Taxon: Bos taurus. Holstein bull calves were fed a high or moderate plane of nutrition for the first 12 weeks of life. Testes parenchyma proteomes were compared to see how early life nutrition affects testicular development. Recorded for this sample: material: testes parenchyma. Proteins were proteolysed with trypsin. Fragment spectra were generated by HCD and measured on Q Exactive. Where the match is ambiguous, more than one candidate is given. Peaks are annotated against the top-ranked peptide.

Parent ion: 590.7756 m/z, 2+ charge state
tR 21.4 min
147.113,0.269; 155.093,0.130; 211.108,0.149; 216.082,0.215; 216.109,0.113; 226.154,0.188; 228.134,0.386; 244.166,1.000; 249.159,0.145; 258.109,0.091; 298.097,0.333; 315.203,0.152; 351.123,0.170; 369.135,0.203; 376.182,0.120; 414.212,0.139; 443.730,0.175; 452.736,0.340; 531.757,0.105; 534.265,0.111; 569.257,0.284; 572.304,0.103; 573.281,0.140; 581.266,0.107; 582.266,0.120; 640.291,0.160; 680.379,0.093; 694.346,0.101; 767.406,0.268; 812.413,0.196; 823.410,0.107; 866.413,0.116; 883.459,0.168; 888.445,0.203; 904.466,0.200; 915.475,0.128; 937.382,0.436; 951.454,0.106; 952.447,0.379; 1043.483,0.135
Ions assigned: 147.113 = y1, 244.166 = y2, 812.413 = y8, 883.459 = y9, 1043.483 = y10, 298.097 = b2, 369.135 = b3, 937.382 = b9, 226.154 = y2-H2O, 351.123 = b3-H2O, 582.266 = prec-NH3^2, 228.134 = int GGL, 569.257 = int PGGLED
Ranking:
  HC[+57.0215]APGGLEDPK, 0.99
Molecular formula: C49H77N15O17S
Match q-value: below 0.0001
Taxon: Bos taurus